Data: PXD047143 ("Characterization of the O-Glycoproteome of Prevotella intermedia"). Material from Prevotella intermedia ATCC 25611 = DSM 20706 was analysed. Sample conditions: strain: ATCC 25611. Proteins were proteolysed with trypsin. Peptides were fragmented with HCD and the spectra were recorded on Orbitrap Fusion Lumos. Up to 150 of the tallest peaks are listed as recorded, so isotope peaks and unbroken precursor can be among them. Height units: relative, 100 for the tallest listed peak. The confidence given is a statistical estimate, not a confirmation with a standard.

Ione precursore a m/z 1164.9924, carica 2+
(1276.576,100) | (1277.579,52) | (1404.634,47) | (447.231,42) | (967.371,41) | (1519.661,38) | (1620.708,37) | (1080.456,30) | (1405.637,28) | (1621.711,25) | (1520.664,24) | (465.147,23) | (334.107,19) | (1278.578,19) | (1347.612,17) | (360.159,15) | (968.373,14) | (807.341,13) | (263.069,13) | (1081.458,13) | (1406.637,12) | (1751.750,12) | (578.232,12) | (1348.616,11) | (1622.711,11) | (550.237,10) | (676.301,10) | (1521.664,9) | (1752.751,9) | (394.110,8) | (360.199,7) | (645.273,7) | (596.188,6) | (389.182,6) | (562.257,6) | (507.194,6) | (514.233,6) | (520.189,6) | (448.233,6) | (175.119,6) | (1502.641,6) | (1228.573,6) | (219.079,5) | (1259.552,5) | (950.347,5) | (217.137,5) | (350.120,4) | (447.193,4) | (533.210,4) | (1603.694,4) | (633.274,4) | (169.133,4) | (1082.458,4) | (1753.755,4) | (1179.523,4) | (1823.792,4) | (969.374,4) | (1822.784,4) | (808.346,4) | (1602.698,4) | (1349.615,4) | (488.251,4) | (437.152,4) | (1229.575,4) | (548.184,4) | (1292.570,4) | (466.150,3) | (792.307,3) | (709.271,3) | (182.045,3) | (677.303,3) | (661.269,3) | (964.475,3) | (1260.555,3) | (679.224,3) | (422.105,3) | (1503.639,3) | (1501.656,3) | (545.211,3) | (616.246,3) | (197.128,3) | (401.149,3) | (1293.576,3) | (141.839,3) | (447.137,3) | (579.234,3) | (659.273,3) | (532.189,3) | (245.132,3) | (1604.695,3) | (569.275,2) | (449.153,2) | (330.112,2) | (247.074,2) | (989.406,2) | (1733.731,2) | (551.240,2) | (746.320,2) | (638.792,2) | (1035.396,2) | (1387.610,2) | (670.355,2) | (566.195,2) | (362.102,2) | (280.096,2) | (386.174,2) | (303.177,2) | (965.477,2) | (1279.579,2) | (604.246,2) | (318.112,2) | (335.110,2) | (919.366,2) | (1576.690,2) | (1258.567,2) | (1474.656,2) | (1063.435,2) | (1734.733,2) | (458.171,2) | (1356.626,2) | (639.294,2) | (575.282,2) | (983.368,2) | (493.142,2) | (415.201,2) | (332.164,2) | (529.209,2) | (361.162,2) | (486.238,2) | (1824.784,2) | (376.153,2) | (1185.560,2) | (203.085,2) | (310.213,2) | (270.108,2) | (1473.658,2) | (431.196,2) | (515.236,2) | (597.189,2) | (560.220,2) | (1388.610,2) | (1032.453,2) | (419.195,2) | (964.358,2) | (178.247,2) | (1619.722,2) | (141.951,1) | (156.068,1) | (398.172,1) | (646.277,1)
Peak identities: 169.133 (internal-PV-CO), 175.119 (y1), 197.128 (internal-PV), 203.085 (internal-AM), 217.137 (a2), 219.079 (internal-M[+15.9949]A), 245.132 (b2), 247.074 (internal-MD), 263.069 (internal-DM[+15.9949]), 303.177 (y3), 310.213 (internal-PVI), 332.164 (a3), 334.107 (internal-DM[+15.9949]A), 335.110 (internal-DM[+15.9949]A 13C), 350.120 (internal-M[+15.9949]AM), 360.159 (b3), 360.199 (y4), 361.162 (b3 13C), 394.110 (internal-MDM[+15.9949]), 447.231 (y5), 448.233 (y5 13C), 465.147 (internal-MDM[+15.9949]A), 466.150 (internal-MDM[+15.9949]A 13C), 507.194 (b4), 514.233 (b5-CH4SO), 515.236 (b5-CH4SO 13C), 550.237 (a5), 551.240 (a5 13C), 560.220 (b5-H2O), 562.257 (y6), 578.232 (b5), 579.234 (b5 13C), 638.792 (y12^2+), 639.294 (y12^2+ 13C), 645.273 (b6-CH4SO), 646.277 (b6-CH4SO 13C), 659.273 (y7-NH3), 676.301 (y7), 677.303 (y7 13C), 709.271 (b6), 746.320 (b7-CH4SO), 792.307 (b7-H2O), 807.341 (y8), 808.346 (y8 13C), 950.347 (y9-NH3), 964.358 (b9-H2O), 967.371 (y9), 968.373 (y9 13C), 969.374 (y9 13C2), 989.406 (b10-CH4SO), 1035.396 (b10-H2O), 1063.435 (y10-NH3), 1080.456 (y10), 1081.458 (y10 13C), 1082.458 (y10 13C2), 1179.523 (y11), 1258.567 (y12-H2O), 1259.552 (y12-NH3), 1260.555 (y12-NH3 13C), 1276.576 (y12), 1277.579 (y12 13C), 1278.578 (y12 13C2), 1279.579 (y12 13C3), 1347.612 (y13), 1348.616 (y13 13C), 1349.615 (y13 13C2), 1387.610 (y14-NH3), 1388.610 (y14-NH3 13C), 1404.634 (y14), 1405.637 (y14 13C), 1406.637 (y14 13C2), 1501.656 (y15-H2O), 1502.641 (y15-NH3), 1503.639 (y15-NH3 13C), 1519.661 (y15), 1520.664 (y15 13C), 1521.664 (y15 13C2), 1602.698 (y16-H2O), 1603.694 (y16-NH3), 1604.695 (y16-NH3 13C), 1620.708 (y16), 1621.711 (y16 13C), 1622.711 (y16 13C2), 1733.731 (y17-H2O), 1734.733 (y17-H2O 13C), 1751.750 (y17), 1752.751 (y17 13C), 1753.755 (y17 13C2), 1822.784 (y18), 1823.792 (y18 13C), 1824.784 (y18 13C2)
Likeliest peptide: IMDM[+15.9949]AMTN[+0.9840]GAPVIC[+57.0215]MNDSGGAR, probability 98%
Chemical formula: C91H153N27O34S5; Monoisotopic mass: 2327.9677 Da; Intensity explained: 85%; Stretches of unproven order: I1-M2, G20-A21